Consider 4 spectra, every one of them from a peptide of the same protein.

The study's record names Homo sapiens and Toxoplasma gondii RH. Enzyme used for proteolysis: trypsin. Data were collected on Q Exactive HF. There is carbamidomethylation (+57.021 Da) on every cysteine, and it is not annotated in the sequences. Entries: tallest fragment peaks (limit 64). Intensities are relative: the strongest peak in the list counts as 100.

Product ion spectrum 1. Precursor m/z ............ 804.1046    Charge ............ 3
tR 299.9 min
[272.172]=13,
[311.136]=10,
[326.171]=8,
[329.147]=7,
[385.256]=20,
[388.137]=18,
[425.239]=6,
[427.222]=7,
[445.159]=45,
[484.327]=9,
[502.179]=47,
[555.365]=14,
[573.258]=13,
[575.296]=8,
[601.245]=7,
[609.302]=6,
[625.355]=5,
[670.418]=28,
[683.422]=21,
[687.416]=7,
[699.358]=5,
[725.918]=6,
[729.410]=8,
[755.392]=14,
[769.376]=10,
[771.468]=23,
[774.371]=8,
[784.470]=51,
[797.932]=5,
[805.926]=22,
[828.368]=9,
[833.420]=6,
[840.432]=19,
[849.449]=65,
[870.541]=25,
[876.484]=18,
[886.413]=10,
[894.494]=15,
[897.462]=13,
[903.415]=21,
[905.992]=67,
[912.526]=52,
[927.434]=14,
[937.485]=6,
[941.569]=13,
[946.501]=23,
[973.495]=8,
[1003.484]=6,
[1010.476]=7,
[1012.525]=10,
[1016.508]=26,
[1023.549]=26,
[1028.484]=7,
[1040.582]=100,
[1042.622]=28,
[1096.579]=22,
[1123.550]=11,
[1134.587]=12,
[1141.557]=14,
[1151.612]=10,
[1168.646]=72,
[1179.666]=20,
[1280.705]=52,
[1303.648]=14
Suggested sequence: EAQLQGFELLLQQQTQAVLPR (confidence 90%)
Annotation:
- y2, 272.17
- b3-18, 311.14
- b3, 329.15
- y3, 385.26
- y4, 484.33
- y5, 555.37
- b6-18, 609.30
- y6, 683.42
- b7, 774.37
- y7, 784.47
- b8, 903.42
- y8, 912.53
- b9, 1016.51
- y9-17, 1023.55
- y9, 1040.58
- y10-17, 1151.61
- y10, 1168.65

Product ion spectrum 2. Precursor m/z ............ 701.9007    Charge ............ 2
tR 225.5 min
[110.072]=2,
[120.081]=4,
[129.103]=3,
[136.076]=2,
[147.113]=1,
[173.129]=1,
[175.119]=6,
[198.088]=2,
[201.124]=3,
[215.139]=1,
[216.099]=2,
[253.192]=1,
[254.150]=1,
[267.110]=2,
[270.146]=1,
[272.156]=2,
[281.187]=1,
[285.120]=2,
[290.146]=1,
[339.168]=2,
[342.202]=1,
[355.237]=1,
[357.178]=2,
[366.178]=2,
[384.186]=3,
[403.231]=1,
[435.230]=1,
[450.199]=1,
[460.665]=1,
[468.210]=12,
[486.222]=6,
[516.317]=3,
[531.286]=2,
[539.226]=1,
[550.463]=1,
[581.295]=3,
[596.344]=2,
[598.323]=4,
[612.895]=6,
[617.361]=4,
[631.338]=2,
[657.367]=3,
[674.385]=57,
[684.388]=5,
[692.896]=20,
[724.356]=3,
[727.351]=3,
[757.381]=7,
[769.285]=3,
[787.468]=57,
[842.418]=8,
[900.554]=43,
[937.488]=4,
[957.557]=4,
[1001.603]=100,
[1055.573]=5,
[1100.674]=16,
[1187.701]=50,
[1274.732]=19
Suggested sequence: QSSVTLIGTLLDR (confidence 99%)
Annotation:
- int(VT-28), 173.13
- y1, 175.12
- b2-18, 198.09
- int(VT), 201.12
- int(TL), 215.14
- b2, 216.10
- b3-18, 285.12
- y2, 290.15
- int(LLD), 342.20
- b4-18, 384.19
- y3, 403.23
- b5-17, 486.22
- y4, 516.32
- b6-18, 598.32
- y5, 617.36
- y6, 674.39
- prec-18(2+), 692.90
- y7, 787.47
- y8, 900.55
- y9, 1001.60
- y10, 1100.67
- y11, 1187.70
- y12, 1274.73

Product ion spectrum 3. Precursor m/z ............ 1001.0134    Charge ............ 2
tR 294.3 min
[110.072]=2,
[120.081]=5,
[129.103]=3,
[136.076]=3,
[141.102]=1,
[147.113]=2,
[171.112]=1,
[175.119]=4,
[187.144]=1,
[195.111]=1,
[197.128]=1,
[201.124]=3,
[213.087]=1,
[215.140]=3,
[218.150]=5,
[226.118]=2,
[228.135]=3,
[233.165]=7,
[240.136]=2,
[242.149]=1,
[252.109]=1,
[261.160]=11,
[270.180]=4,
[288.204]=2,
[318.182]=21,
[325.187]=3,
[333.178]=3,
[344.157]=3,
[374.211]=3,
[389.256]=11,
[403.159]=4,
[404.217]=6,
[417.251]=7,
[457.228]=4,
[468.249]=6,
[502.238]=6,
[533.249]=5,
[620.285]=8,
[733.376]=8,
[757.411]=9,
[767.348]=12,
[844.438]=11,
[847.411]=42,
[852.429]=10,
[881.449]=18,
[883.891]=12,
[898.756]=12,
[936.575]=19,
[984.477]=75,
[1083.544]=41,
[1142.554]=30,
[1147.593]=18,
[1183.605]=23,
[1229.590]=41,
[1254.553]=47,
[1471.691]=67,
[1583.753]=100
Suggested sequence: FLGVLCEVVHNLSEADAK (confidence 99%)
Annotation:
- imm. H, 110.07
- imm. F, 120.08
- y1-18, 129.10
- y1, 147.11
- int(LG), 171.11
- y2-17, 201.12
- y2, 218.15
- int(NL), 228.14
- a2, 233.17
- int(HN), 252.11
- b2, 261.16
- int(LGV), 270.18
- b3, 318.18
- y3, 333.18
- a4, 389.26
- y4, 404.22
- b4, 417.25
- int(VLCE), 502.24
- y6, 620.29
- y7, 733.38
- y8, 847.41
- y9, 984.48
- y10, 1083.54
- y13, 1471.69

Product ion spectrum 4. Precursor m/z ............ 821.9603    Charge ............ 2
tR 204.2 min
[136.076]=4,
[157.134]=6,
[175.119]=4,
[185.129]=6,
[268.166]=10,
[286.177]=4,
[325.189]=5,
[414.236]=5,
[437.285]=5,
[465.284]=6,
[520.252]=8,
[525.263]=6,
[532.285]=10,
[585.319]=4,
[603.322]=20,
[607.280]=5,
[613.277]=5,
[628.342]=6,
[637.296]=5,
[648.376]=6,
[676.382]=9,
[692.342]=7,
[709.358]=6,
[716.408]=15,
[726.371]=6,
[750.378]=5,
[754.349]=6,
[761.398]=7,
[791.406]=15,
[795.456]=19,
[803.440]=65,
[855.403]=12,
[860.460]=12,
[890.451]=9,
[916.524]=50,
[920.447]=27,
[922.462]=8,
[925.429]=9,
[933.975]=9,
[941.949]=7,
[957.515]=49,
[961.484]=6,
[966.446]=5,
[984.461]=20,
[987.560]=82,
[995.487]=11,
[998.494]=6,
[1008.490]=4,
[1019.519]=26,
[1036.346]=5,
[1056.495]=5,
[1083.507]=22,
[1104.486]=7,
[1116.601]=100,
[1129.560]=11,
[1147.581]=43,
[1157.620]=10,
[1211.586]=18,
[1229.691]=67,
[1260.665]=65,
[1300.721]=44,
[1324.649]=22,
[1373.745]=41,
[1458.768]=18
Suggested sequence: LASAALEALSIAAASQR (confidence 99%)
Annotation:
- a2, 157.13
- y1, 175.12
- b2, 185.13
- b4-18, 325.19
- b5, 414.24
- y5, 532.29
- y6, 603.32
- y7, 716.41
- y8, 803.44
- y9, 916.52
- y10, 987.56
- y11, 1116.60
- y12, 1229.69
- y13, 1300.72

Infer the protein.
Putative GCN1 (BN1205_024090, A0A0F7UX84, Toxoplasma gondii).